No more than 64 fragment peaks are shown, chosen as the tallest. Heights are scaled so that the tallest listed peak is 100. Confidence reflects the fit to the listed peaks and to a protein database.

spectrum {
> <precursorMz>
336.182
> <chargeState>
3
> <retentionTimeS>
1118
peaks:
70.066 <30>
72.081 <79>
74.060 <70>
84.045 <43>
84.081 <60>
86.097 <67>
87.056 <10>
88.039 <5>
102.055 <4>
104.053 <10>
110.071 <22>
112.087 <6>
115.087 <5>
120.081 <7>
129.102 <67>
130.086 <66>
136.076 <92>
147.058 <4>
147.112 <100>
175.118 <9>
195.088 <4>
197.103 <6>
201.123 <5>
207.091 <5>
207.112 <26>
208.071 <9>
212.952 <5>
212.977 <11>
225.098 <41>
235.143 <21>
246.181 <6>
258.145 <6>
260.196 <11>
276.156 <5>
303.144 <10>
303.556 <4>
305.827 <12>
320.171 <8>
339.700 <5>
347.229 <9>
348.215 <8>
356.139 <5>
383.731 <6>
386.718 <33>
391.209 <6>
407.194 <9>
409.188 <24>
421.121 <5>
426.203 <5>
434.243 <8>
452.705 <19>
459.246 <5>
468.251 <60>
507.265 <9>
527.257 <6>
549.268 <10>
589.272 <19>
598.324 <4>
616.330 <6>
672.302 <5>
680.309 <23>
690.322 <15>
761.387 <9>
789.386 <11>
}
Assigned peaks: {"147.11": "y1", "136.08": "Imm-Y", "72.08": "Imm-V", "74.06": "y1++", "129.10": "y1-H2O", "130.09": "y1-NH3", "468.25": "y8++", "84.08": "Imm-K-NH3", "386.72": "y7++", "70.07": "Imm-P", "207.11": "a2", "347.23": "y3", "320.17": "int. YR", "246.18": "y2", "616.33": "y6", "391.21": "b3", "112.09": "Imm-R-NH3", "88.04": "Imm-D", "201.12": "int. TV", "459.25": "y8-H2O++", "598.32": "y6-H2O"}
Best candidate: AYRPGDTVK - 99%
Mods: none | Formula: C44H71N13O14 | Calculated mass: 1005.5243 Da | Share of listed intensity explained: 58% | Bond coverage: 6 of 8 | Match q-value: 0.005 | Observed mass: 1005.524 Da | Order not shown by the fragments: P4-D6

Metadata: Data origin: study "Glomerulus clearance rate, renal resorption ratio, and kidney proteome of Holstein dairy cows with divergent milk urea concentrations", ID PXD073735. In terms of species, the sample is from Bos taurus. Experimental condition: strain: German Holstein; material: kidney cortex and medulla; medium: total mixed ration, 15% crude protein. Digestion: trypsin. Measured on Q Exactive HF.